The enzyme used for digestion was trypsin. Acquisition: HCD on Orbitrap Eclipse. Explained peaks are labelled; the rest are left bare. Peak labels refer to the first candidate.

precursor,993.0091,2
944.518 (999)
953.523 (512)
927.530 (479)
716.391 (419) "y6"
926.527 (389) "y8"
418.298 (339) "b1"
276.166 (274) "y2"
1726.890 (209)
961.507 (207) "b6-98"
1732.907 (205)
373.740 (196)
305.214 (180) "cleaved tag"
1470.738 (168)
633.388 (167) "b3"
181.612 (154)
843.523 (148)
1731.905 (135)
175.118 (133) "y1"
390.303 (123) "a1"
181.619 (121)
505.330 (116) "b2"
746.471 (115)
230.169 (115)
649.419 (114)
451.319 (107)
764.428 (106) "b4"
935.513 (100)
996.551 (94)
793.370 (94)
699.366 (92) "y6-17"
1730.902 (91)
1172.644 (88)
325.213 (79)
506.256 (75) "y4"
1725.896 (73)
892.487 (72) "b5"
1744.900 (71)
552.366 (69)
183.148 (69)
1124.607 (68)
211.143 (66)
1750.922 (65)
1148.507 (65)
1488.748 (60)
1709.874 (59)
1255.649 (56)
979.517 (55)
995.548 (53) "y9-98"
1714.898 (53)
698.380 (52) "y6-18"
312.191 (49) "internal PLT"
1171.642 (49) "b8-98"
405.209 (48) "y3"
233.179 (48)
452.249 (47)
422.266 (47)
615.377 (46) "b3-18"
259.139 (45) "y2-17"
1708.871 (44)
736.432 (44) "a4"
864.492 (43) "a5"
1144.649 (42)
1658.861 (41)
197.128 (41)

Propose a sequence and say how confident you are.
  [+304.2071]-LSQMQS[+79.9663]PIPLTETR - 99%

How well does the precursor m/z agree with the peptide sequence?
With a calculated m/z of 993.0085, the error comes to +0.6 ppm.